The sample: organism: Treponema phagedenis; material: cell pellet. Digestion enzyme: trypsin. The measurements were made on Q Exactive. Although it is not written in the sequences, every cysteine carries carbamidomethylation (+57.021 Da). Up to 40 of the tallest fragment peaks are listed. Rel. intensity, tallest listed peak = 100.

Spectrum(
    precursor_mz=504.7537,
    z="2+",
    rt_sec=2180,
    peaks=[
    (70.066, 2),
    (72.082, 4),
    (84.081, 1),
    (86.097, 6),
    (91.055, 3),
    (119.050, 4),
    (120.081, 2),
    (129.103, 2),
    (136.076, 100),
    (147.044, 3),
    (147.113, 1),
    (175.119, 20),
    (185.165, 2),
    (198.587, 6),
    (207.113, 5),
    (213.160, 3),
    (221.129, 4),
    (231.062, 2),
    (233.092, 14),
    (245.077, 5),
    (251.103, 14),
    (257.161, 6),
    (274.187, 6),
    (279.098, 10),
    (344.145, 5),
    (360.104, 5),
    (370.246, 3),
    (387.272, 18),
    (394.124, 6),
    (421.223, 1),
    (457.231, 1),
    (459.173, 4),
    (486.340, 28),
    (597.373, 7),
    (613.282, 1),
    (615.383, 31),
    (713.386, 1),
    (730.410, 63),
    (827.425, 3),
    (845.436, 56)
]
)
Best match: YDDEVIVR (99%)
Mods: none; Chemical formula: C44H69N11O16; Calculated mass: 1007.4924 Da; Cleavages seen: 7 of 7; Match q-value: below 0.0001; From protein: Large ribosomal subunit protein uL6 (rplF, A0A0B7H039); Protein positions: 164-171
Fragment ions: 136.076 = immonium Y; 730.410 = y(6); 845.436 = y(7); 615.383 = y(5); 486.340 = y(4); 175.119 = y(1); 387.272 = y(3); 251.103 = a(2); 279.098 = b(2); 597.373 = y(5)-H2O; 394.124 = b(3); 86.097 = immonium L/I; 274.187 = y(2); 257.161 = y(2)-NH3; 245.077 = DE internal; 360.104 = DDE internal; 344.145 = DEV internal; 459.173 = DDEV internal; 72.082 = immonium V; 370.246 = y(3)-NH3; 827.425 = y(7)-H2O; 213.160 = VI internal; 231.062 = DD internal; 185.165 = VI-CO internal; 457.231 = DEVI internal; 713.386 = y(6)-NH3